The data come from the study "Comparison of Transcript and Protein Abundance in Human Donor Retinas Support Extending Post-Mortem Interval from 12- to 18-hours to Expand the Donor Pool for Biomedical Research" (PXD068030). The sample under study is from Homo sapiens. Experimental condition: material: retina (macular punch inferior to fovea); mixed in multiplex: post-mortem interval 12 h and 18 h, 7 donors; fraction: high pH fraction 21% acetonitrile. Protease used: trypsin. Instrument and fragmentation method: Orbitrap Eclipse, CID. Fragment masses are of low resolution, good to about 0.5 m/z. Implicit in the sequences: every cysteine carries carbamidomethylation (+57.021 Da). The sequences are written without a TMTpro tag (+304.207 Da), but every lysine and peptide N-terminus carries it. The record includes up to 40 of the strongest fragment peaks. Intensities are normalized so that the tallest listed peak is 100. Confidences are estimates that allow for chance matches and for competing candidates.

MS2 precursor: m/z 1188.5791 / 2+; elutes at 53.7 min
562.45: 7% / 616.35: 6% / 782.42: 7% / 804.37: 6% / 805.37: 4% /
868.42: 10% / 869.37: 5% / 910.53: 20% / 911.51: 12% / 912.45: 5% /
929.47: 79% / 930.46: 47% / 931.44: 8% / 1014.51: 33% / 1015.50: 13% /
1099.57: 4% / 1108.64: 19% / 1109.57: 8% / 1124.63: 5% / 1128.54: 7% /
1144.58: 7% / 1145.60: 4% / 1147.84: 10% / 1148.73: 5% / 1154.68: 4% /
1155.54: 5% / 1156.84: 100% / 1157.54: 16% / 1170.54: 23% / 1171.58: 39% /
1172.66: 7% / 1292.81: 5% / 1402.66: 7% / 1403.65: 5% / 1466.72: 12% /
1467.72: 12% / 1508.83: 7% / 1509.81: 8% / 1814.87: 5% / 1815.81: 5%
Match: SAVGYQPTLATDM(+15.99)GTMQER (prob. 0.55) or SAVGYQPTLATDMGTM(+15.99)QER (prob. 0.35)
Species: Homo sapiens
Measured neutral mass: 2375.144 Da
Fragment matches, assuming the first:
562.45: 7% = b3 / 616.35: 6% = none / 782.42: 7% = b5 / 804.37: 6% = none / 805.37: 4% = none /
868.42: 10% = y7 / 869.37: 5% = y7 13C / 910.53: 20% = b6 / 911.51: 12% = b6 13C / 912.45: 5% = none /
929.47: 79% = none / 930.46: 47% = none / 931.44: 8% = none / 1014.51: 33% = none / 1015.50: 13% = none /
1099.57: 4% = none / 1108.64: 19% = b8 / 1109.57: 8% = b8 13C / 1124.63: 5% = none / 1128.54: 7% = none /
1144.58: 7% = none / 1145.60: 4% = none / 1147.84: 10% = none / 1148.73: 5% = none / 1154.68: 4% = none /
1155.54: 5% = y10 / 1156.84: 100% = none / 1157.54: 16% = none / 1170.54: 23% = none / 1171.58: 39% = none /
1172.66: 7% = none / 1292.81: 5% = b10 / 1402.66: 7% = none / 1403.65: 5% = none / 1466.72: 12% = y13 /
1467.72: 12% = y13 13C / 1508.83: 7% = b12 / 1509.81: 8% = b12 13C / 1814.87: 5% = y16 / 1815.81: 5% = y16 13C